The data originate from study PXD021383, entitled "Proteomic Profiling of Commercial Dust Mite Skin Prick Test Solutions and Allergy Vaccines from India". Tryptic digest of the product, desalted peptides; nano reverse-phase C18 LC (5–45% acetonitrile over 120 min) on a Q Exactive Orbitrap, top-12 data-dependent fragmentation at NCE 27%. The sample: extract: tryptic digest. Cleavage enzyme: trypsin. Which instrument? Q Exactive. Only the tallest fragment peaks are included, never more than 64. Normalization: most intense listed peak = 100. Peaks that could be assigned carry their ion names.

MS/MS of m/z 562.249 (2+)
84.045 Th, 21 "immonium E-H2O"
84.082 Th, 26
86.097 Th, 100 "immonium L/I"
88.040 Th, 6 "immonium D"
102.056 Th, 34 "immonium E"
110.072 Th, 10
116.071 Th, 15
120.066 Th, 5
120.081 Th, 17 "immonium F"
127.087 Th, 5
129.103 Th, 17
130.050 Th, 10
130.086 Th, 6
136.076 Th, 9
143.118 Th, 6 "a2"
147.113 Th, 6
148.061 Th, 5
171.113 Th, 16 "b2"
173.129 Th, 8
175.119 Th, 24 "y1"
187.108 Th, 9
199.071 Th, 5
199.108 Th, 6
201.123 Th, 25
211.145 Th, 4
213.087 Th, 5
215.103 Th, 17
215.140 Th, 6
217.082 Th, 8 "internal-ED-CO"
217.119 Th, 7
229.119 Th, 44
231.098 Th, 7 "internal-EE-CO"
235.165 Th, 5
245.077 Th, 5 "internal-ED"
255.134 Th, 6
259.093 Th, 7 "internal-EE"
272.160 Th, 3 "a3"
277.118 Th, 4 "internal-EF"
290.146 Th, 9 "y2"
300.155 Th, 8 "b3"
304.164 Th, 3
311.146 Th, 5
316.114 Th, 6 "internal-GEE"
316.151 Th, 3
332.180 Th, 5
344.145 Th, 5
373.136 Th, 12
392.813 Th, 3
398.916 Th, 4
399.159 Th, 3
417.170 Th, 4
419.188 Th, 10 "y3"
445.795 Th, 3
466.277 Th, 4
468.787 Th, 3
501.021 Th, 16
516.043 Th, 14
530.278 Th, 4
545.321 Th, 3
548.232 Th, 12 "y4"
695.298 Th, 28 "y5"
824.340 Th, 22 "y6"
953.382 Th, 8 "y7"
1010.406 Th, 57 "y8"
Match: IGEEFEEDR (low, 50%) or LGEEFEEDR (low, 50%)
The sequence fits with Ile and with Leu.